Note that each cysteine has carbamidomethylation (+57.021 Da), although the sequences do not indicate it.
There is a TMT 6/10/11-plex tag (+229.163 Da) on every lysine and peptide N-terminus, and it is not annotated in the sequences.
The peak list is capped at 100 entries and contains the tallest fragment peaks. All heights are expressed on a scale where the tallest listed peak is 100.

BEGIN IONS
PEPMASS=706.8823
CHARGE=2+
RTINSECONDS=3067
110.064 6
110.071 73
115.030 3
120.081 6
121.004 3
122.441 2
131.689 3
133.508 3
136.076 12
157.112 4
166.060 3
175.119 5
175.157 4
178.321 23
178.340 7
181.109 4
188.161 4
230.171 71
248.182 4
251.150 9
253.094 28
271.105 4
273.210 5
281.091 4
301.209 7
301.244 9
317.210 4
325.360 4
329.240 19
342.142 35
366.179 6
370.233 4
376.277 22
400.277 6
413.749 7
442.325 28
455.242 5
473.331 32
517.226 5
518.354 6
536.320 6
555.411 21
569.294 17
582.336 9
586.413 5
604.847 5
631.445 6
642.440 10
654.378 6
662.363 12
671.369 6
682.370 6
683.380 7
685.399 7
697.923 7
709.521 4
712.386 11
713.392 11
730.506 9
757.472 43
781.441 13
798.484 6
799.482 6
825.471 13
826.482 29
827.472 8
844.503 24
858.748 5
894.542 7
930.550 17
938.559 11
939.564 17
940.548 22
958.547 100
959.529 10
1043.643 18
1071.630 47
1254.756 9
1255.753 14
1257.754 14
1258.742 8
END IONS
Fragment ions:
| m/z | ion |
|---|---|
| 342.142 | y3 |
| 329.240 | b1 |
| 442.325 | b2 |
| 555.411 | b3 |
| 642.440 | b4 |
| 757.472 | b5 |
| 844.503 | b6 |
| 958.547 | b7 |
| 1071.630 | b8 |
| 604.847 | b9++ |
| 662.363 | b10++ |
| 301.244 | a1 |
| 930.550 | a7 |
| 251.150 | internal LH |
| 253.094 | internal HD |
| 366.179 | internal LHD |
| 110.071 | immonium H |
| 230.171 | whole tag |
Best candidate: VLLSDSNLHDA
Chance of being right: 99%
Modified residues: only the fixed ones; Precursor error: -0.7 ppm; Explained intensity: 51%; Backbone bonds with an ion: 10 of 10; Taxon: Homo sapiens; Precursor neutral mass: 1411.750 Da; Order not fixed by the main ion series: none

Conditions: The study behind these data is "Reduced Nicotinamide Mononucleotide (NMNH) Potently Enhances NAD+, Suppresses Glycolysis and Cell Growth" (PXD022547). Species sampled: Homo sapiens. Proteins were proteolysed with trypsin. Tandem mass spectra were obtained on Orbitrap Fusion Lumos by means of HCD fragmentation.